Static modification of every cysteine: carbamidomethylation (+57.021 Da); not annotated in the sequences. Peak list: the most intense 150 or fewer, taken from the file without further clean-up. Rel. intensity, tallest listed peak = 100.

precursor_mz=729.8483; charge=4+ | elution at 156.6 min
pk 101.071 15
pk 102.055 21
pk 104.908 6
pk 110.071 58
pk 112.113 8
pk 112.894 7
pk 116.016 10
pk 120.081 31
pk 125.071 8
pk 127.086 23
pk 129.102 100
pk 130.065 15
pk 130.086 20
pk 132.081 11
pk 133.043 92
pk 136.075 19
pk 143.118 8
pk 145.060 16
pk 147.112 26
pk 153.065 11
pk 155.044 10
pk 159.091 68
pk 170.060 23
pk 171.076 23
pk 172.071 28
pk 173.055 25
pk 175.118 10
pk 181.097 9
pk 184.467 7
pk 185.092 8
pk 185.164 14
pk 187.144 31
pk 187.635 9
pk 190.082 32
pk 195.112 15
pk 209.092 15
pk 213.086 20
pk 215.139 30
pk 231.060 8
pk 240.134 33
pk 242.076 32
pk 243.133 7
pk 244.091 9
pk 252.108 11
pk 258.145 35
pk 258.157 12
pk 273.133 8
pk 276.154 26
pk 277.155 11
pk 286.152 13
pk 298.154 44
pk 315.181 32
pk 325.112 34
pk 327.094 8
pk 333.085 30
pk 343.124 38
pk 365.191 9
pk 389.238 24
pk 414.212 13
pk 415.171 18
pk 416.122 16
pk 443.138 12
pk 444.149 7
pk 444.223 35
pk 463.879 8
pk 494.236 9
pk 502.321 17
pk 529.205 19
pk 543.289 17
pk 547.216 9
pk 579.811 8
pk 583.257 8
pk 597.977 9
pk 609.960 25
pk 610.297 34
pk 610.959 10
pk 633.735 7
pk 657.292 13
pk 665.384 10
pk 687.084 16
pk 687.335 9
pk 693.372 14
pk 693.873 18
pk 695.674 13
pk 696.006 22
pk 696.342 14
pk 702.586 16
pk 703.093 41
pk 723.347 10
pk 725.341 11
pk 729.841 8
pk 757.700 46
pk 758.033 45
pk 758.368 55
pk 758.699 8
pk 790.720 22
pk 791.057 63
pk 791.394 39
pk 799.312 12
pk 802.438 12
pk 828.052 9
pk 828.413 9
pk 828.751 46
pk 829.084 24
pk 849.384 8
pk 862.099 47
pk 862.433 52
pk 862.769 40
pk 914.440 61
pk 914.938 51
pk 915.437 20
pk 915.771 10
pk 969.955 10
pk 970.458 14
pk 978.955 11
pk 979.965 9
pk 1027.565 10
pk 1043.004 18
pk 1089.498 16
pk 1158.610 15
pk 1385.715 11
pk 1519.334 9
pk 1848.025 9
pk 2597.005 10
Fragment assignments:
147.112 → y1
276.154 → y2
389.238 → y3
502.321 → y4
665.384 → y5
802.438 → y6
1158.610 → y9
579.811 → y9++
693.372 → y12++
914.440 → y16++
609.960 → y16+++
978.955 → y17++
1043.004 → y18++
695.674 → y18+++
757.700 → y19+++
790.720 → y20+++
828.413 → y21+++
862.099 → y22+++
173.055 → b2
333.085 → b3
547.216 → b5
1089.498 → b9
129.102 → y1-H2O
130.086 → y1-NH3
258.145 → y2-H2O
969.955 → y17-H2O++
155.044 → b2-H2O
416.122 → b4-H2O
529.205 → b5-H2O
145.060 → a2
725.341 → p-H2O++++
729.841 → p++++
365.191 → INH internal
414.212 → HYI internal
415.171 → NHY internal
443.138 → PDDD internal
444.223 → WKE internal
494.236 → EINH internal
543.289 → VWKE internal
102.055 → E immonium
110.071 → H immonium
133.043 → C(cam) immonium
136.075 → Y immonium
159.091 → W immonium
277.155 → y2 isotope
610.297 → y16+++ isotope
693.873 → y12++ isotope
696.006 → y18+++ isotope
696.342 → y18+++ 2nd isotope
758.033 → y19+++ isotope
758.368 → y19+++ 2nd isotope
758.699 → y19+++ 3rd isotope
862.433 → y22+++ isotope
862.769 → y22+++ 2nd isotope
914.938 → y16++ isotope
915.437 → y16++ 2nd isotope
970.458 → y17-H2O++ isotope
First choice: N(+0.98)GCTLVWKEPDDDGGIEINHYIIEK
Match probability: 98%
Modifications: deamidation on N1
Formula: C128H194N32O44S
Calculated mass: 2915.3647 Da
Explained intensity: 57%
Source protein: non-specific serine/threonine protein kinase (bma-unc-22, A0A0K0JSP5)
Observed mass: 2915.364 Da
Order not fixed by the main ion series: N1-G2, P10-D13, G14-I16, E17-N19

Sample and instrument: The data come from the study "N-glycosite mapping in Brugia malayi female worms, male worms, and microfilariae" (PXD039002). Species: Brugia malayi. Recorded for this sample: material: whole worms; time: adult male; treatment: PNGase F deglycosylation in 18O water; extract: total tryptic peptides (no enrichment). Digested with trypsin. Instrument of acquisition: Q Exactive.